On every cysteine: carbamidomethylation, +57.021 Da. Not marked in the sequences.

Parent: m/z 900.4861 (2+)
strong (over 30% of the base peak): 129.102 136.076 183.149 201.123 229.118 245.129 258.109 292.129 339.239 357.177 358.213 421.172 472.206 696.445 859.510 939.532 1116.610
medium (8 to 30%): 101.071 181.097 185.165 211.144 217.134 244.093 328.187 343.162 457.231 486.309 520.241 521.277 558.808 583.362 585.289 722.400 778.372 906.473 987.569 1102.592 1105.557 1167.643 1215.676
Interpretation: EVQDIVEKYPLEIKP
Confidence: 90%
Molecular formula: C83H134N18O26 | Theoretical neutral mass: 1798.9717 Da | Explained intensity: 28% | Cleavages seen: 6 of 14 | Protein match: Rab5 GDP/GTP exchange factor (RABGEF1, Q9UJ41) | Location: 448-462 | Precursor neutral mass: 1798.958 Da | Order not shown by the fragments: E1-V2, K8-P15
Identified fragments: 136.076: Y immonium | 201.123: a2 | 229.118: b2 | 357.177: b3 | 472.206: b4 | 558.808: y9++ | 585.289: b5 | 722.400: y12++ | 987.569: y8 | 1116.610: y9 | 1215.676: y10

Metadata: Source species: Homo sapiens. Frag. method: HCD.